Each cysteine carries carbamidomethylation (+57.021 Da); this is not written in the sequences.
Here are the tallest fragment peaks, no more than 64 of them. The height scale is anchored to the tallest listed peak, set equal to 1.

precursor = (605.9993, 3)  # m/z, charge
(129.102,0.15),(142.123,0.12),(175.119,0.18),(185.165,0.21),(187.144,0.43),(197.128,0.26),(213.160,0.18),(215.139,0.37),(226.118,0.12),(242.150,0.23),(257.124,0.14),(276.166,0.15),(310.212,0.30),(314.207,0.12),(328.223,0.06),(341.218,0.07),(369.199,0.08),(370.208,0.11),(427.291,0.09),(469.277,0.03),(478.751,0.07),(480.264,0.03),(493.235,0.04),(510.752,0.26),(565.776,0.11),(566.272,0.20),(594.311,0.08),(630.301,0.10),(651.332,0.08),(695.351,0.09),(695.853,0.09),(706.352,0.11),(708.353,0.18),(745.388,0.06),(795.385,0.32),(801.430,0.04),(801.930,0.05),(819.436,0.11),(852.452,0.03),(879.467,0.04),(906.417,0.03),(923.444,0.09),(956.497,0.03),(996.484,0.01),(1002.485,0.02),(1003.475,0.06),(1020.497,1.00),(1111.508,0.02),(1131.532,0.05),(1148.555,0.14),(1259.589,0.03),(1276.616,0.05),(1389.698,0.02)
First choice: ITLVLQQPQSGGPQGHR
Assignment confidence: almost certain, 99%
PTMs: none; Calculated mass: 1814.9751 Da; Intensity explained: 86%; Backbone bonds with an ion: 13 of 16; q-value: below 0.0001; Protein's organism: Homo sapiens; Measured neutral mass: 1814.976 Da; Residues whose order the peaks leave open: I1-T2, P13-Q14, G15-H16
Fragment assignments: 175.119 = y1 | 369.199 = y3 | 594.311 = y5 | 651.332 = y6 | 708.353 = y7 | 795.385 = y8 | 923.444 = y9 | 1020.497 = y10 | 510.752 = y10(2+) | 1148.555 = y11 | 1276.616 = y12 | 1389.698 = y13 | 695.351 = y13(2+) | 801.430 = y15(2+) | 215.139 = b2 | 328.223 = b3 | 427.291 = b4 | 906.417 = y9-NH3 | 1002.485 = y10-H2O | 1003.475 = y10-NH3 | 1131.532 = y11-NH3 | 565.776 = y11-H2O(2+) | 566.272 = y11-NH3(2+) | 1259.589 = y12-NH3 | 630.301 = y12-NH3(2+) | 197.128 = b2-H2O | 310.212 = b3-H2O | 187.144 = a2 | 185.165 = internal LV-CO | 213.160 = internal LV | 226.118 = internal QP | 242.150 = internal LQ | 257.124 = internal QQ | 314.207 = internal TLV | 341.218 = internal VLQ | 370.208 = internal LQQ | 469.277 = internal VLQQ | 695.853 = y13(2+) 13C | 801.930 = y15(2+) 13C

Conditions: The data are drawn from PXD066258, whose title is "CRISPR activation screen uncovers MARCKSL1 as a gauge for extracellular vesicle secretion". This sample is of Homo sapiens origin. The study asks how cells balance plasma membrane budding and late endosome fusion in extracellular vesicle release, following up a CRISPRa screen that identified MARCKSL1 as a regulator of CD63 surface display. These runs are gel bands from TurboID proximity biotinylation pull-downs used to find MARCKSL1 interaction partners in human cells. Digestion of the proteins employed trypsin. Frag. method: HCD.